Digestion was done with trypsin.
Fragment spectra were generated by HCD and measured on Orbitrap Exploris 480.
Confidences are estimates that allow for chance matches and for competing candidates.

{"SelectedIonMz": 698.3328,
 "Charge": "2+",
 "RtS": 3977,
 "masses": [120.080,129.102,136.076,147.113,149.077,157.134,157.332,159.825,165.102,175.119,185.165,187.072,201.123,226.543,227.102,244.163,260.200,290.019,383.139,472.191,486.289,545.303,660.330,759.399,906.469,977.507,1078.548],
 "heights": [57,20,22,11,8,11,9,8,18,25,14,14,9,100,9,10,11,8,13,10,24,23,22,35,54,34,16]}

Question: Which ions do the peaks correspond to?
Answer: 175.119 [y1 +R] | 545.303 [y4 +LQE] | 660.330 [y5 +D] | 759.399 [y6 +V] | 906.469 [y7 +F] | 977.507 [y8 +A] | 1078.548 [y9 +T] | 187.072 [b2 +EG] | 472.191 [b5-H2O] | 120.080 [immonium F]

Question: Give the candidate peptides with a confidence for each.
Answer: EGMTAFVDLQER
ID confidence: 99%
Close rivals: n/a

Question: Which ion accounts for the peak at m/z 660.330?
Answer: The peak at m/z 660.330 comes from y5, that is, the last 5 residues (DLQER), charge 1+.